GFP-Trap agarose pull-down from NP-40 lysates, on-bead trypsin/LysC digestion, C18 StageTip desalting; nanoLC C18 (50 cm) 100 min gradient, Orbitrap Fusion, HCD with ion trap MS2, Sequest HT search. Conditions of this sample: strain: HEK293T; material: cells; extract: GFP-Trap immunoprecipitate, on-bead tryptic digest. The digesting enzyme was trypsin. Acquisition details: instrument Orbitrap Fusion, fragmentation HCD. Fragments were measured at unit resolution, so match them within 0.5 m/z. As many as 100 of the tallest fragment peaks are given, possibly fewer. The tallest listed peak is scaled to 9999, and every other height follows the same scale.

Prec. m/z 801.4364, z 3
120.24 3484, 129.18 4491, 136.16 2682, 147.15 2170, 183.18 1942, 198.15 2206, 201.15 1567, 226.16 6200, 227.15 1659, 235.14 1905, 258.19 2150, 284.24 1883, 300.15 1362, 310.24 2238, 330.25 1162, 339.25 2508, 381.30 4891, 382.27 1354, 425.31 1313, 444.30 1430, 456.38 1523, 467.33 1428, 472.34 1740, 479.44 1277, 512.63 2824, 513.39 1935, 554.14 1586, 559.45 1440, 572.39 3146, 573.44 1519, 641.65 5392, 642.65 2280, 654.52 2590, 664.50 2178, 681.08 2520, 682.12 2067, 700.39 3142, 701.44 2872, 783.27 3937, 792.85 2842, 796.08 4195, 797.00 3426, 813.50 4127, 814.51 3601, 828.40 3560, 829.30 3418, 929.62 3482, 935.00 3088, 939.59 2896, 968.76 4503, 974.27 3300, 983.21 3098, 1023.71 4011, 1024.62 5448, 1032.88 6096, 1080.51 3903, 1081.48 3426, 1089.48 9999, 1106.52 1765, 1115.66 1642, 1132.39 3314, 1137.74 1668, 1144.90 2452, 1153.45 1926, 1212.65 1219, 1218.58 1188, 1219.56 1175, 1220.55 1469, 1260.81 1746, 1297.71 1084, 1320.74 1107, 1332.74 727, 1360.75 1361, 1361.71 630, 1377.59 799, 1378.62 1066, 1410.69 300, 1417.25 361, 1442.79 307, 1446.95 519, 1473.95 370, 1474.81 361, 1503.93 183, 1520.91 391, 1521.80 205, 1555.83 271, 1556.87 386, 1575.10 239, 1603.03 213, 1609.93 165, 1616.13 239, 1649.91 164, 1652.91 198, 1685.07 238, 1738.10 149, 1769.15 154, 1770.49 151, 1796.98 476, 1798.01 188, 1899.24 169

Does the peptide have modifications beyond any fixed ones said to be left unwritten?
No, none to report.

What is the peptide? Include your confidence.
PQLQGYLRSVFALTNGIYPHK (prob. 99%)

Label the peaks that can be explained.
120.24 = immonium F | 129.18 = y1-H2O | 136.16 = immonium Y | 147.15 = y1 | 198.15 = a2 | 226.16 = b2 | 284.24 = y2 | 339.25 = b3 | 381.30 = y3 | 382.27 = y3 M+1 | 467.33 = b4 | 681.08 = b12 2+ | 828.40 = y7 | 929.62 = y8 | 939.59 = b8-NH3 | 968.76 = y17 2+ | 1032.88 = y18 2+ | 1089.48 = y19 2+ | 1153.45 = y20 2+ | 1260.81 = y11 | 1332.74 = a12 | 1360.75 = b12 | 1361.71 = b12 M+1 | 1446.95 = y13 | 1473.95 = b13 | 1474.81 = b13 M+1 | 1556.87 = b14-H2O | 1575.10 = b14 | 1603.03 = y14

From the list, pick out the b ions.
b2, b3, b4, b12, b13 and b14.

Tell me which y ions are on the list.
y1, y2, y3, y7, y8, y11, y13, y14, y17, y18, y19 and y20.